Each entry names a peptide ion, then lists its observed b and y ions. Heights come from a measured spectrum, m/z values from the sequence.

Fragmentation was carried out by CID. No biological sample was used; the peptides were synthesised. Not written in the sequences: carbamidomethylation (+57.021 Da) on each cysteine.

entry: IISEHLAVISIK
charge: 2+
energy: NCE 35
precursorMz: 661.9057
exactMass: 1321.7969
mz: [227.175, 260.197, 314.207, 315.713, 347.200, 347.229, 372.255, 432.253, 440.784, 443.250, 460.313, 505.306, 532.311, 548.822, 559.381, 580.309, 605.364, 630.419, 693.393, 743.503, 764.430, 863.499, 880.561, 976.583, 1009.604, 1063.615, 1096.636, 1176.699, 1209.720]
rel_int: [43, 30, 20, 6, 112, 112, 7, 19, 140, 18, 141, 45, 63, 999, 105, 129, 189, 301, 129, 212, 76, 178, 294, 148, 84, 59, 591, 47, 8]
label: ["b2", "y2", "b3", "y6++", "b6++", "y3", "y7++", "b8++", "y8++", "b4", "y4", "y9++", "b10++", "y10++", "y5", "b5", "y11++", "y6", "b6", "y7", "b7", "b8", "y8", "b9", "y9", "b10", "y10", "b11", "y11"]

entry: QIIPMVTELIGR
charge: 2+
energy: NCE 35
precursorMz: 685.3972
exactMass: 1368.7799
mz: [232.140, 242.150, 345.224, 355.234, 394.237, 452.287, 458.309, 508.284, 564.826, 583.327, 587.351, 621.368, 682.396, 688.399, 783.443, 787.467, 912.486, 918.508, 1015.560, 1025.570, 1128.645, 1138.654, 1195.676, 1241.729]
rel_int: [47, 76, 33, 189, 1, 3, 63, 929, 160, 8, 52, 8, 1, 23, 8, 93, 9, 23, 999, 9, 177, 26, 8, 2]
label: ["y2", "b2", "y3", "b3", "y7++", "b4", "y4", "y9++", "y10++", "b5", "y5", "y11++", "b6", "y6", "b7", "y7", "b8", "y8", "y9", "b9", "y10", "b10", "b11", "y11"]

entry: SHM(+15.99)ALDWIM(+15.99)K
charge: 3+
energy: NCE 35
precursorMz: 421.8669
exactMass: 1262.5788
mz: [147.113, 186.570, 204.120, 222.089, 225.098, 278.631, 294.148, 297.159, 336.145, 354.673, 372.134, 407.232, 429.184, 443.171, 485.726, 556.255, 559.244, 593.312, 671.282, 708.339, 821.423, 857.361]
rel_int: [92, 9, 29, 35, 40, 732, 309, 522, 871, 498, 112, 729, 158, 486, 244, 331, 314, 652, 364, 999, 3, 36]
label: ["y1", "b3++", "y3++", "b4++", "b2", "b5++", "y2", "y4++", "b6++", "y5++", "b3", "y3", "b7++", "b4", "b8++", "b5", "b9++", "y4", "b6", "y5", "y6", "b7"]